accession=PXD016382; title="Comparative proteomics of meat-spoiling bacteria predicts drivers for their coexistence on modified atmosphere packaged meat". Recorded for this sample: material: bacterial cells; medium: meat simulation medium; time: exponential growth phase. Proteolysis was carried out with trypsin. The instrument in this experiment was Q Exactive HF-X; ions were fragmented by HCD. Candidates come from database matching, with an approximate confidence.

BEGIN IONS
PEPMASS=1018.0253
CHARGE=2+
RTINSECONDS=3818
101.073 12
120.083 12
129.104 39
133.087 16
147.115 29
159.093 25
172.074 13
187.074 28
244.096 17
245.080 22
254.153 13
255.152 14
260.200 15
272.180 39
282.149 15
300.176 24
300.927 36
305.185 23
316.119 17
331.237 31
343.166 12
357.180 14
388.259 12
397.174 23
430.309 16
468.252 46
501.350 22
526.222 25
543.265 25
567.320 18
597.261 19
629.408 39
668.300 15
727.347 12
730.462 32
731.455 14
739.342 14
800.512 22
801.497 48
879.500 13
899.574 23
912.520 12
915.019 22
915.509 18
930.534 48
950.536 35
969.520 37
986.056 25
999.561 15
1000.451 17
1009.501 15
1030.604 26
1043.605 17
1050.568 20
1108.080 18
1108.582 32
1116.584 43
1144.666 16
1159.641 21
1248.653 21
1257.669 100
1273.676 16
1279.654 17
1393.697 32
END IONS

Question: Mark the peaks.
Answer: 101.073 = immonium Q, 120.083 = immonium F, 129.104 = y1-H2O, 147.115 = y1, 159.093 = immonium W, 272.180 = a2, 300.176 = b2, 305.185 = y3, 343.166 = int(QDV), 357.180 = int(LQD), 468.252 = y4, 543.265 = b4, 567.320 = y5, 739.342 = b6-NH3, 969.520 = y9, 1009.501 = precursor-NH3²⁺, 1116.584 = y10, 1279.654 = y11, 1393.697 = y12

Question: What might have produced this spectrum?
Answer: WLQDVNYFGTMLVYTGK
Confidence: high, 90%

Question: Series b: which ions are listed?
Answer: b2 and b4.

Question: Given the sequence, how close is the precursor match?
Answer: A theoretical m/z of 1018.0033 puts the error at +21.6 ppm.

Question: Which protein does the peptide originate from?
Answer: Phosphate acetyltransferase (pta, A0AB35FYY9, Leuconostoc gelidum), residues 103 to 119 (not unique: other genes encoding it, 1).

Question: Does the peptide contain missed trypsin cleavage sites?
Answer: There are none.